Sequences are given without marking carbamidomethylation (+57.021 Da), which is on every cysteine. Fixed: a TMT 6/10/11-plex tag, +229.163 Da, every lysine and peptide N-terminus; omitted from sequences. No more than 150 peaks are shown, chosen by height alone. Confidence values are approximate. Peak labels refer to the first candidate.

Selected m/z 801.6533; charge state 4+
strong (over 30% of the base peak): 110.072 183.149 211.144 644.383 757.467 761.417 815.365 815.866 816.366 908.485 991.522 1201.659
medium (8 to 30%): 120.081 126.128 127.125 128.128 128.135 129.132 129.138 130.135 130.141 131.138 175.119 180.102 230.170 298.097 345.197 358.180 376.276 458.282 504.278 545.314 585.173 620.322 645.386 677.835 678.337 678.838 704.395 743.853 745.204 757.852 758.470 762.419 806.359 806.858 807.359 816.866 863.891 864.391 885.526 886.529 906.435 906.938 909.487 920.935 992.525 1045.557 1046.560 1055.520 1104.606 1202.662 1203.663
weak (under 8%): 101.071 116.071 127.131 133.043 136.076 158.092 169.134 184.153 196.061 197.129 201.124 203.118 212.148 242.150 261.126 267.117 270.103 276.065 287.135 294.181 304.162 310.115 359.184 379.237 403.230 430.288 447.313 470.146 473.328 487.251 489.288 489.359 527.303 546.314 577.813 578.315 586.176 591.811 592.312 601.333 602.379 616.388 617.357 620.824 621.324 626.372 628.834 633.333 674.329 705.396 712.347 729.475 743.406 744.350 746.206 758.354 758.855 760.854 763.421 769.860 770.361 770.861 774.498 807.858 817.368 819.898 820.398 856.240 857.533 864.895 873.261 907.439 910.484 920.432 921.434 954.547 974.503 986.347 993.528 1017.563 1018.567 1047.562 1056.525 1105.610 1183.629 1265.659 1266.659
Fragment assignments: 175.119: y1; 304.162: y2; 403.230: y3; 504.278: y4; 617.357: y5; 704.395: y6; 761.417: y7; 908.485: y8; 1055.520: y9; 1265.659: y11; 633.333: y11 2+; 345.197: b1; 458.282: b2; 545.314: b3; 644.383: b4; 757.467: b5; 885.526: b6; 1045.557: b7; 591.811: b8 2+; 620.322: b9 2+; 677.835: b10 2+; 757.852: b11 2+; 815.365: b12 2+; 863.891: b13 2+; 920.432: b14 2+; 158.092: y1-NH3; 287.135: y2-NH3; 487.251: y4-NH3; 743.406: y7-H2O; 991.522: y9-CH4SO; 1104.606: y10-CH4SO; 1201.659: y11-CH4SO; 601.333: y11-CH4SO 2+; 527.303: b3-H2O; 626.372: b4-H2O; 806.359: b12-H2O 2+; 806.858: b12-NH3 2+; 430.288: a2; 616.388: a4; 729.475: a5; 857.533: a6; 1017.563: a7; 169.134: internal VP-CO; 183.149: internal PL-CO; 197.129: internal VP; 201.124: internal IS; 211.144: internal PL; 242.150: internal LQ; 261.126: internal LM[Oxidation]; 270.103: internal CH-CO; 276.065: internal DC; 298.097: internal CH; 310.115: internal HGD; 358.180: internal PLM[Oxidation]; 470.146: internal CHGD; 101.071: immonium Q; 110.072: immonium H; 120.081: immonium F; 133.043: immonium C(cam); 230.170: whole tag; 126.128: tag reporter; 127.125: tag reporter; 127.131: tag reporter; 128.128: tag reporter; 128.135: tag reporter; 129.132: tag reporter; 129.138: tag reporter; 130.135: tag reporter; 130.141: tag reporter; 131.138: tag reporter; 184.153: internal PL-CO 13C; 212.148: internal PL 13C; 359.184: internal PLM[Oxidation] 13C; 546.314: b3 13C; 592.312: b8 2+ 13C; 620.824: b9 2+ 13C; 621.324: b9 2+ 13C2; 645.386: b4 13C; 678.337: b10 2+ 13C; 678.838: b10 2+ 13C2; 705.396: y6 13C; 758.354: b11 2+ 13C; 758.470: b5 13C; 758.855: b11 2+ 13C2; 762.419: y7 13C; 763.421: y7 13C2; 807.359: b12-NH3 2+ 13C; 807.858: b12-NH3 2+ 13C2; 815.866: b12 2+ 13C; 816.366: b12 2+ 13C2; 816.866: b12 2+ 13C3; 864.391: b13 2+ 13C; 864.895: b13 2+ 13C2; 886.529: b6 13C; 909.487: y8 13C; 910.484: y8 13C2; 920.935: b14 2+ 13C; 921.434: b14 2+ 13C2; 992.525: y9-CH4SO 13C; 993.528: y9-CH4SO 13C2; 1018.567: a7 13C; 1046.560: b7 13C; 1047.562: b7 13C2; 1056.525: y9 13C; 1105.610: y10-CH4SO 13C; 1202.662: y11-CH4SO 13C; 1203.663: y11-CH4SO 13C2; 1266.659: y11 13C
Rank 1: DISVLQCHGDCDPLVPLM[Oxidation]FGSLTVER
How sure: 0.99
PTMs: oxidation on M18
Molecular formula: C135[13C]4H224N35[15N]O44S3
Calculated mass: 3202.5664 Da
Precursor error: +5.5 ppm
Share of listed intensity explained: 86%
Organism: Mus musculus
Observed mass: 3202.584 Da
Order not shown by the fragments: P16-L17

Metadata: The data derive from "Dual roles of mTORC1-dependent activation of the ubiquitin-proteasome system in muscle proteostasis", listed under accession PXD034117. Biological source: Mus musculus. The proteins were cleaved with trypsin. Measurements were performed with Q Exactive HF as the instrument.